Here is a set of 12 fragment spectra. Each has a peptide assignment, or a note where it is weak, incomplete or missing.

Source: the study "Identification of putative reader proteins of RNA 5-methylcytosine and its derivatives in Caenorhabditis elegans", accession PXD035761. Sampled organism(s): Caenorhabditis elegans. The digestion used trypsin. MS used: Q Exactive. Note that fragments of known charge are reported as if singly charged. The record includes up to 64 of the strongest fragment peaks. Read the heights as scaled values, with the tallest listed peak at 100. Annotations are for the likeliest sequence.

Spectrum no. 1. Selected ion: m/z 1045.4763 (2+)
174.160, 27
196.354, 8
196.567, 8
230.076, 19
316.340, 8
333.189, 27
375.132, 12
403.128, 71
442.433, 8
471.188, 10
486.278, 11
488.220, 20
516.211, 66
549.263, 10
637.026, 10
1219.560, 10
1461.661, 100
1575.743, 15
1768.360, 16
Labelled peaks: [(230.076, "int. DN"), (333.189, "y3"), (375.132, "a3"), (403.128, "b3"), (488.220, "a4"), (516.211, "b4"), (549.263, "y5"), (1219.560, "y11"), (1461.661, "y14")]
Rank 1: (+42.01)-MDNIIGGQAQQVEDTDGTR
ID confidence: 0.90
Lower-ranked matches: n/a
Mods: acetylation on the N-terminus
Precursor mass error: -0.1 ppm
Species: Caenorhabditis elegans
Precursor neutral mass: 2088.938 Da

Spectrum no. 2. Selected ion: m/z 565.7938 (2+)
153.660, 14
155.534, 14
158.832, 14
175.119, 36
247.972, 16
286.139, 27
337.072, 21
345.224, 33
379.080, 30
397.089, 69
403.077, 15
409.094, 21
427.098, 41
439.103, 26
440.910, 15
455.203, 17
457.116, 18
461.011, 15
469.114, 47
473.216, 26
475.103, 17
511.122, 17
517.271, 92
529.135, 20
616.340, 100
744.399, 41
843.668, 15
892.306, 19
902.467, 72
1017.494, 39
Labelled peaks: [(175.119, "y1"), (286.139, "b3"), (345.224, "y3"), (517.271, "y5"), (616.340, "y6"), (744.399, "y7"), (902.467, "y9"), (1017.494, "y10")]
Rank 1: IDGTQVGDVAR
ID confidence: 0.99
Lower-ranked matches: n/a
Mods: none
Precursor mass error: +0.3 ppm
Species: Caenorhabditis elegans
Precursor neutral mass: 1129.573 Da

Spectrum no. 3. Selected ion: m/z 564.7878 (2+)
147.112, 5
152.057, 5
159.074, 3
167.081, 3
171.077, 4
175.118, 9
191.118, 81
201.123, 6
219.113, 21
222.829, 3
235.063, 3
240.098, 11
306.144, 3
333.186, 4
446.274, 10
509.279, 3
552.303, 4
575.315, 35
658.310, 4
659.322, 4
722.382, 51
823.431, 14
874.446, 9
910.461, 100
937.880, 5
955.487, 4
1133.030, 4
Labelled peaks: [(175.118, "y1"), (191.118, "a2"), (219.113, "b2"), (306.144, "b3"), (333.186, "y3"), (446.274, "y4"), (575.315, "y5"), (722.382, "y6"), (823.431, "y7"), (910.461, "y8")]
Rank 1: AFSTFELTGR
ID confidence: 0.99
Lower-ranked matches: n/a
Mods: none
Precursor mass error: -0.1 ppm
Species: Caenorhabditis elegans
Precursor neutral mass: 1127.561 Da

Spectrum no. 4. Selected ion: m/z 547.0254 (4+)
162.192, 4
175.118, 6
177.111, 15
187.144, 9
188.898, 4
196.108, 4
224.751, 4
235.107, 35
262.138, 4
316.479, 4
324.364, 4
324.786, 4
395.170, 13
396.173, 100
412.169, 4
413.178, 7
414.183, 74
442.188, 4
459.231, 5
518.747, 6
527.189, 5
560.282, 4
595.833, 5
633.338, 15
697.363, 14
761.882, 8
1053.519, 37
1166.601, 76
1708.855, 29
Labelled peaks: [(175.118, "y1"), (235.107, "a2"), (459.231, "b4-H2O"), (518.747, "y8-NH3++"), (633.338, "y10++"), (697.363, "y11++"), (761.882, "y12++"), (1053.519, "y8"), (1166.601, "y9"), (1708.855, "y13")]
Rank 1: DFTLWEQVLNEENVHRR
ID confidence: 0.90
Lower-ranked matches: n/a
Mods: none
Precursor mass error: +0.6 ppm
Species: Caenorhabditis elegans
Precursor neutral mass: 2184.072 Da

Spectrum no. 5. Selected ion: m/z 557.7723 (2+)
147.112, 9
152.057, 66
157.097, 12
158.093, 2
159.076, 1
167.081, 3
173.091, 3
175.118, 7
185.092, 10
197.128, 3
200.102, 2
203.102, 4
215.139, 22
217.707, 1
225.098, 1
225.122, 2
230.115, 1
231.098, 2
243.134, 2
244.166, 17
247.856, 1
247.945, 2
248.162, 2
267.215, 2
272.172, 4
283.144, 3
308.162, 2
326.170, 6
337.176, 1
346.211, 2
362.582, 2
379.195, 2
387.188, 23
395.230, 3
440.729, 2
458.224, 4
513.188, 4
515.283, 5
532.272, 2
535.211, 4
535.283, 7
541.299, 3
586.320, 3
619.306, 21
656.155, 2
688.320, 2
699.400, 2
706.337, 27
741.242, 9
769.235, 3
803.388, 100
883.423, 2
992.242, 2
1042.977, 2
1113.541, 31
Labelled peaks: [(147.112, "y1"), (185.092, "a2"), (197.128, "int. VP"), (244.166, "y2"), (532.272, "y5"), (619.306, "y6"), (688.320, "y7-H2O"), (706.337, "y7"), (803.388, "y8")]
Rank 1: (-17.03)-QTVPSSSSNPK
ID confidence: 0.99
Lower-ranked matches: n/a
Mods: cyclisation to pyroglutamate on the N-terminus
Precursor mass error: -0.2 ppm
Species: Caenorhabditis elegans
Precursor neutral mass: 1113.530 Da

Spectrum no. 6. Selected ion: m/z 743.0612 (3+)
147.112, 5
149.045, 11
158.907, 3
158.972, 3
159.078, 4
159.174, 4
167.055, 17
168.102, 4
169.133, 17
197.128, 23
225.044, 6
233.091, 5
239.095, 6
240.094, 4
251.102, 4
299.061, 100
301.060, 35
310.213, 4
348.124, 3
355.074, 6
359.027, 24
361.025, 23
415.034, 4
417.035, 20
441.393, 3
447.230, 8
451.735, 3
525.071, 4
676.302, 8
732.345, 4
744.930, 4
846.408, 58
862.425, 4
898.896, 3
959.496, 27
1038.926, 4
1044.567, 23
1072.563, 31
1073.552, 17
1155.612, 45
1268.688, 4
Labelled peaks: [(310.213, "int. PVI"), (447.230, "y5"), (676.302, "y7"), (846.408, "y9"), (959.496, "y10"), (1044.567, "a10"), (1072.563, "b10"), (1155.612, "y12"), (1268.688, "b12")]
Rank 1: IMREAMLVGAPVIGLNDSGGAR
ID confidence: 0.90
Lower-ranked matches: n/a
Mods: none
Precursor mass error: +0.2 ppm
Species: Caenorhabditis elegans
Precursor neutral mass: 2226.162 Da

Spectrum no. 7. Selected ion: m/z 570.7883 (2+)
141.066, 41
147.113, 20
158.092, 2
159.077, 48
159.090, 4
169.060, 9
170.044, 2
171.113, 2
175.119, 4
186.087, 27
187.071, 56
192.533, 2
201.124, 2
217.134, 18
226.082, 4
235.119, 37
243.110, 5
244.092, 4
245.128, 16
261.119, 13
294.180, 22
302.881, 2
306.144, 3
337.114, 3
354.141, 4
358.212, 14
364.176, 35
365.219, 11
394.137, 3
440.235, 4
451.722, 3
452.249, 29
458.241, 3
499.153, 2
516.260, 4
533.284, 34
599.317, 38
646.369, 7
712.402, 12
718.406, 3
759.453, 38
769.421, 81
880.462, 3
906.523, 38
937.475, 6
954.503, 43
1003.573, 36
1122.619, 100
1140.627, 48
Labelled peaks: [(147.113, "y1"), (158.092, "int. GQ-CO"), (159.077, "a2"), (169.060, "b2-H2O"), (171.113, "int. GL"), (186.087, "int. GQ"), (187.071, "b2"), (226.082, "b3-H2O"), (243.110, "int. GQG"), (244.092, "b3"), (294.180, "y2"), (306.144, "int. FSA"), (354.141, "b4-H2O"), (365.219, "y3"), (440.235, "y8-H2O++"), (452.249, "y4"), (599.317, "y5"), (712.402, "y6"), (769.421, "y7"), (880.462, "y8-NH3"), (937.475, "y9-NH3"), (954.503, "y9")]
Rank 1: GEGQGLFSAFK
ID confidence: 0.99
Lower-ranked matches: n/a
Mods: none
Precursor mass error: +0.8 ppm
Precursor neutral mass: 1139.562 Da

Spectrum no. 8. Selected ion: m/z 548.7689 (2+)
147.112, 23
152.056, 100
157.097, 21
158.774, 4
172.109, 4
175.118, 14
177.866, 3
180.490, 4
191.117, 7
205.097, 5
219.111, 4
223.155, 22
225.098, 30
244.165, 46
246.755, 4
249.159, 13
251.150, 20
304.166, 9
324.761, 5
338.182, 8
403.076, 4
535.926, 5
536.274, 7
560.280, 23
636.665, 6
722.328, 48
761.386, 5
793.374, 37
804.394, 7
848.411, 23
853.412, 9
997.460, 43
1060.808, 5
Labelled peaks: [(147.112, "y1"), (157.097, "b2"), (191.117, "int. FA-CO"), (205.097, "int. GF"), (219.111, "int. FA"), (244.165, "y2"), (304.166, "b3"), (536.274, "y4"), (722.328, "y6"), (793.374, "y7"), (997.460, "y9")]
Rank 1: VGFAGEEYPK
ID confidence: 0.99
Lower-ranked matches: n/a
Mods: none
Precursor mass error: -0.4 ppm
Species: Caenorhabditis elegans
Precursor neutral mass: 1095.523 Da

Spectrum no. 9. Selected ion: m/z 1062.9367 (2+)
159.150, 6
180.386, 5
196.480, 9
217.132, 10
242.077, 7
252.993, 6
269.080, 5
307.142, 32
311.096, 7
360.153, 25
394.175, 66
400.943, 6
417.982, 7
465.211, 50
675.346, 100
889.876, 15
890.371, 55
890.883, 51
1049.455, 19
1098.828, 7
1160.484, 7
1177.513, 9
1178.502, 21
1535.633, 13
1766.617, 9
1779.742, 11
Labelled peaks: [(242.077, "b3-H2O"), (307.142, "y2"), (360.153, "int. PFD"), (394.175, "y3"), (465.211, "y4"), (675.346, "y6"), (889.876, "y15++"), (1160.484, "y10-NH3")]
Rank 1: DGSSPFDNQEEDEPIASC(+57.02)K
ID confidence: 0.90
Lower-ranked matches: n/a
Mods: carbamidomethylation on C18
Precursor mass error: -0.1 ppm
Species: Caenorhabditis elegans
Precursor neutral mass: 2123.859 Da

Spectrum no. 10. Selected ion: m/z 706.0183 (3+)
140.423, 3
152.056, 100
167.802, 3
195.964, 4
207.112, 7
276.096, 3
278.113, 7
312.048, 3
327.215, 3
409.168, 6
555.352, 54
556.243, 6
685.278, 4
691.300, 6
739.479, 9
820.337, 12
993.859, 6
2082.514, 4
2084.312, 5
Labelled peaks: [(555.352, "y5"), (685.278, "b8-H2O"), (739.479, "y7")]
Rank 1: DSPAGTSSTPGSSSSAALPPLTK
ID confidence: 0.60
Lower-ranked matches: n/a
Precursor neutral mass: 2115.033 Da

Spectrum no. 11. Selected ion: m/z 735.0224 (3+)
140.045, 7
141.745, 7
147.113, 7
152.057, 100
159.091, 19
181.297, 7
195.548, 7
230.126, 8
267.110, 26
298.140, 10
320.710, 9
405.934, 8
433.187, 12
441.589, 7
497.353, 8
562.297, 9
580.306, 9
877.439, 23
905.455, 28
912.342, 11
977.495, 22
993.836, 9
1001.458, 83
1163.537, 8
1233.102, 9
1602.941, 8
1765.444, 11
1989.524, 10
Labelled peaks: [(147.113, "y1"), (267.110, "b2"), (298.140, "int. PAE"), (562.297, "b5-H2O"), (580.306, "b5"), (877.439, "b8"), (977.495, "y8"), (1163.537, "y10")]
Rank 1: HELSLPAEYDASEDLETRK
ID confidence: 0.90
Lower-ranked matches: n/a
Mods: none
Precursor mass error: +0.6 ppm
Species: Caenorhabditis elegans
Precursor neutral mass: 2202.045 Da

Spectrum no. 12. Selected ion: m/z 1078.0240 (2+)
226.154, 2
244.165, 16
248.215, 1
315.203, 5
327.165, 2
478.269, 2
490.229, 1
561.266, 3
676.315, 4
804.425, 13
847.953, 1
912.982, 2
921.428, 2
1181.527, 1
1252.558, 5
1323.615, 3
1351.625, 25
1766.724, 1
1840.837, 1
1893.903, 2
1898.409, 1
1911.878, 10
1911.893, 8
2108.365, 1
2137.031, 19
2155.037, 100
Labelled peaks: [(226.154, "y2-H2O"), (244.165, "y2"), (315.203, "y3"), (327.165, "int. PTQ"), (478.269, "y4"), (490.229, "int. PTQY"), (561.266, "int. PTQYA"), (676.315, "b12++"), (804.425, "y7"), (847.953, "y15++"), (1181.527, "b10"), (1252.558, "b11"), (1351.625, "b12"), (1840.837, "b16"), (1911.878, "b17"), (2155.037, "precursor")]
Rank 1: ESDELRHNAEAVPTQYAPK
ID confidence: 0.90
Lower-ranked matches: n/a
Mods: none
Precursor mass error: -0.3 ppm
Species: Caenorhabditis elegans
Precursor neutral mass: 2154.033 Da